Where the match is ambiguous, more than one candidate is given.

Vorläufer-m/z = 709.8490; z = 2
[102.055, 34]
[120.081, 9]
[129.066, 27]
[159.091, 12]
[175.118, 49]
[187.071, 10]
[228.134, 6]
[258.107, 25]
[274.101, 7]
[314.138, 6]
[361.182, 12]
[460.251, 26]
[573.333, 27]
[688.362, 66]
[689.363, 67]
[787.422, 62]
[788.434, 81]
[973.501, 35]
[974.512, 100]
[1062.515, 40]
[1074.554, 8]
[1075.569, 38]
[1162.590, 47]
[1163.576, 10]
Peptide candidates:
  AGESTWVDIVADR - 99%
Modified residues: none | Formula: C61H95N17O22 | Mass error: -0.2 ppm | Intensity explained: 50% | Backbone bonds with an ion: 10 of 12 | Stretches of unproven order: A1-G2, A11-D12
Peaks accounted for:
102.055	E immonium
129.066	b2
159.091	W immonium
175.118	y1
187.071	int(GE)
258.107	b3
274.101	int(GES)
361.182	y3
460.251	y4
573.333	y5
688.362	y6
787.422	y7
973.501	y8
1074.554	y9

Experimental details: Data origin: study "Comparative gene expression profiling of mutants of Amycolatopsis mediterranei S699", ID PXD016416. The sample was prepared from Amycolatopsis mediterranei S699. Proteins were cut into peptides with trypsin. Instrument for these spectra: Q Exactive.